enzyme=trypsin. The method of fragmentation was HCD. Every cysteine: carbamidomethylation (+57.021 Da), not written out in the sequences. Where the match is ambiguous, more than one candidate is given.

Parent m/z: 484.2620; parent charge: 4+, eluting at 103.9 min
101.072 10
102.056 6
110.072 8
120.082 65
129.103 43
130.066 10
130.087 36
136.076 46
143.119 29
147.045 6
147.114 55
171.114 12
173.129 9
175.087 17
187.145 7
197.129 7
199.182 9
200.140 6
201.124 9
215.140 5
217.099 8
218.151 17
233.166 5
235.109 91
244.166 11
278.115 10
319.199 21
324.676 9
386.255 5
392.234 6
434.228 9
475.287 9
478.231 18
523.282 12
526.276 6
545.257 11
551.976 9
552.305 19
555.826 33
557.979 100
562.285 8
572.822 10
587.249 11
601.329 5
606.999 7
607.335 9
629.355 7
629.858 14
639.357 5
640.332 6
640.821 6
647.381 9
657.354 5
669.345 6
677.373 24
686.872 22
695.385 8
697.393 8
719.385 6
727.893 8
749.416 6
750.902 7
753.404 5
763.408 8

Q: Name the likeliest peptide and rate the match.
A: DFSRGLNVRVIDQDTAK
Estimated confidence: high, 99%

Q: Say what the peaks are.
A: 101.072 (imm. Q), 120.082 (imm. F), 129.103 (y1-18), 130.087 (y1-17), 143.119 (int GL-28), 147.114 (y1), 171.114 (int GL), 200.140 (y2-18), 201.124 (y2-17), 218.151 (y2), 235.109 (a2), 319.199 (y3), 434.228 (y4), 523.282 (b9^2+), 557.979 (y15^3+), 562.285 (y5), 572.822 (b10^2+), 606.999 (y16^3+), 607.335 (y16^3+ isotope), 629.355 (b11^2+), 686.872 (b12^2+), 750.902 (b13^2+)

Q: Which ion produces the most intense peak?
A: The m/z 557.979 peak is y15^3+, meaning the last 15 residues (SRGLNVRVIDQDTAK), charge 3+.

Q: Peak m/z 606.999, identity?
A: That's y16^3+ at m/z 606.999, in other words the last 16 residues (FSRGLNVRVIDQDTAK), charge 3+.